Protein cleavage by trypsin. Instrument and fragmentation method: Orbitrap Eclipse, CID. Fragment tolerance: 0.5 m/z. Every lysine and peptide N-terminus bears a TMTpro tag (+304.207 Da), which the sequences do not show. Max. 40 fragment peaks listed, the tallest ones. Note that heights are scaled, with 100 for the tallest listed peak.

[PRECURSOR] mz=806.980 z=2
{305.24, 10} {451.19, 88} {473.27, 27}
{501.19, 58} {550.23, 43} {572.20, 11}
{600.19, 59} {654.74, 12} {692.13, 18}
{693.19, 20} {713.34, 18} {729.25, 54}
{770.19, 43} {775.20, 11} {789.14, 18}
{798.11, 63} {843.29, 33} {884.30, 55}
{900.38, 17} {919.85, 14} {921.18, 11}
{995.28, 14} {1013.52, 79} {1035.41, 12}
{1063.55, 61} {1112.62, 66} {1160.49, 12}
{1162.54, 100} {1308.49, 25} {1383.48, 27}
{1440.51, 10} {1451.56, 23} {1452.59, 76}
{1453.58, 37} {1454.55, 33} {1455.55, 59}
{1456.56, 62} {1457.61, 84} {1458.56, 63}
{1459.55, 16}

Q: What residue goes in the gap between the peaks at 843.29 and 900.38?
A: The interval measures 57.09 and matches glycine (G), residue mass 57.02.

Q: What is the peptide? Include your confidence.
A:
1. PVVENGYVK	secure

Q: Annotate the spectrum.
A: 1162.54 b8, 451.19 y1, 1013.52 y6, 1112.62 y7, 798.11 parent-H2O++, 1063.55 b7, 600.19 b3, 501.19 b2, 884.30 y5, 729.25 b4, 550.23 y2, 770.19 y4, 843.29 b5, 473.27 a2, 713.34 y3, 900.38 b6, 995.28 y6-H2O, 1035.41 a7, 572.20 a3

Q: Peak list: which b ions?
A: b2, b3, b4, b5, b6, b7 and b8.

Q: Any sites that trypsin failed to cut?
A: No missed sites.

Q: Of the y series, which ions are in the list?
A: y1, y2, y3, y4, y5, y6 and y7.

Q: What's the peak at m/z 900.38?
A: The peak at m/z 900.38 is the ion b6, which here means the first 6 residues (PVVENG), charge 1+.